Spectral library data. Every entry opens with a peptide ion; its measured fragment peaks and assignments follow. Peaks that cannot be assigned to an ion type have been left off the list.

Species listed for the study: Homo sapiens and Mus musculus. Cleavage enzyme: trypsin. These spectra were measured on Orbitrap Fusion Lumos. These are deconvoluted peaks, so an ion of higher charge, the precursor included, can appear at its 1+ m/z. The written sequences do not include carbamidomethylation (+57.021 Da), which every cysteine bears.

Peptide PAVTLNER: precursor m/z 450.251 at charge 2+
141.103  49% [a2]; 143.118  3% [int AV-CO]; 169.098  66% [b2]; 171.114  2% [int AV]; 173.129  5% [int VT-CO]; 175.119  22% [y1]; 201.124  4% [int VT]; 244.094  3% [int NE]; 254.151  1% [int AVT-H2O]; 268.166  7% [b3];
272.161  2% [int AVT]; 287.137  2% [y2-NH3]; 304.162  2% [y2]; 329.186  2% [int TLN]; 351.204  2% [b4-H2O]; 357.179  2% [int LNE]; 369.217  2% [b4]; 401.180  10% [y3-NH3]; 418.207  9% [y3]; 514.265  4% [y4-NH3];
531.291  20% [y4]; 615.311  4% [y5-NH3]; 632.339  81% [y5]; 713.390  6% [y6-H2O]; 731.406  100% [y6]; 802.444  98% [y7]
How sure: 99%